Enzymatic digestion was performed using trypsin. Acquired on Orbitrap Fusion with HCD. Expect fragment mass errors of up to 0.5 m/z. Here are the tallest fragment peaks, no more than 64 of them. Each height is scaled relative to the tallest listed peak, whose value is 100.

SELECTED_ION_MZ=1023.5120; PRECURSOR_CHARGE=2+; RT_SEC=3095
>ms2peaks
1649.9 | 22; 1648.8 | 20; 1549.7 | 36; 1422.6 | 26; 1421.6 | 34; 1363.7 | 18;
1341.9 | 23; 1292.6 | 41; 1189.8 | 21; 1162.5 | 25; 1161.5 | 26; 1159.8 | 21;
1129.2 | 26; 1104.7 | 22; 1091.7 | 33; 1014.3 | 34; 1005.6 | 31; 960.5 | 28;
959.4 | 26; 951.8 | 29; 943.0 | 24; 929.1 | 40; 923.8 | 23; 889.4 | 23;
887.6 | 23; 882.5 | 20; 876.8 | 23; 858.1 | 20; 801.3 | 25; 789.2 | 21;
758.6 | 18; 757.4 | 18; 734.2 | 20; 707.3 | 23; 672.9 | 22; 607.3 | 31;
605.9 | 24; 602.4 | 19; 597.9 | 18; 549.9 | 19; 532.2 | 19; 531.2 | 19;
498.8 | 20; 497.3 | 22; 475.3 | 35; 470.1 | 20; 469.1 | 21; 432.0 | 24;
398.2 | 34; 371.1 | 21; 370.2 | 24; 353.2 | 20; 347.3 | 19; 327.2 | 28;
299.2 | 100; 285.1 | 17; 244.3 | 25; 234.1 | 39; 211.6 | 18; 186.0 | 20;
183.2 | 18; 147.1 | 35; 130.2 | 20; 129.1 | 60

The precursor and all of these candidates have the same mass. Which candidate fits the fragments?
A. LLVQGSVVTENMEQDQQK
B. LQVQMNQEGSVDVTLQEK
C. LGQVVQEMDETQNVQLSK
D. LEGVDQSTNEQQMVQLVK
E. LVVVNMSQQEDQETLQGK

C, i.e. LGQVVQEMDETQNVQLSK. Matching the b and y ions to the spectrum gives 2 for A, 4 for B, 13 for C, 1 for D and 1 for E.

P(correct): 99%
Fragment matches:
mz,ion
147.1,y1
234.1,y2
347.3,y3
475.3,y4
1161.5,y10
1292.6,y11
1421.6,y12
1549.7,y13
1648.8,y14
299.2,b3
398.2,b4
497.3,b5
129.1,y1-18
607.3,b6-18
370.2,a4
1014.3,parent-18^2+
1422.6,y12 13C
1649.9,y14 13C